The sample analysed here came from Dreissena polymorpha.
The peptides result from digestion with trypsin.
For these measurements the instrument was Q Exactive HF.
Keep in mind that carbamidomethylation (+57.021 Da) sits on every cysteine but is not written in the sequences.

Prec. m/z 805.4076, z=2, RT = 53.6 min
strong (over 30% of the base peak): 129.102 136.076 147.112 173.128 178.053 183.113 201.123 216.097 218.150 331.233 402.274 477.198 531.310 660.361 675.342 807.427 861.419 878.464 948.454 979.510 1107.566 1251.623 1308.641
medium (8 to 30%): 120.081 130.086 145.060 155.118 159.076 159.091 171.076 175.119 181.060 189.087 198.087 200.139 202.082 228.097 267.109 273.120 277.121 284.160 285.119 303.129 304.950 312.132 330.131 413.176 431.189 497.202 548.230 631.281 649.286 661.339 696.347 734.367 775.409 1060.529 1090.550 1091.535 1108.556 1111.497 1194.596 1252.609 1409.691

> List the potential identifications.
ISTGGSQTAFEEAIAK
Confidence: high, 99%
Other candidates: none

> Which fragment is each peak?
- 979.510: y9
- 878.464: y8
- 218.150: y2
- 807.427: y7
- 129.102: y1-18
- 402.274: y4
- 147.112: y1
- 1308.641: y13
- 201.123: b2
- 660.361: y6
- 1251.623: y12
- 173.128: a2
- 531.310: y5
- 216.097: int. SQ
- 183.113: b2-18
- 1107.566: y10
- 331.233: y3
- 477.198: int. AFEE
- 120.081: imm(F)
- 1090.550: y10-17
- 130.086: y1-17
- 1194.596: y11
- 159.076: int. TG
- 200.139: y2-18
- 303.129: int. STGG
- 1409.691: y14
- 273.120: int. GSQ
- 198.087: int. SQ-18
- 284.160: b3-18
- 145.060: int. GS
- 171.076: int. ST-18
- 189.087: int. ST
- 696.347: y14-18^2+
- 202.082: int. GGS
- 330.131: int. EEA

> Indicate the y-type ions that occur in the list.
y1, y2, y3, y4, y5, y6, y7, y8, y9, y10, y11, y12, y13 and y14.

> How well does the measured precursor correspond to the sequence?
We calculate m/z 805.4070, so the error is +0.7 ppm.

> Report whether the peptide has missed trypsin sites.
There are none.

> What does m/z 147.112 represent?
The peak at m/z 147.112 is the ion y1, which here means the last residue (K), charge 1+.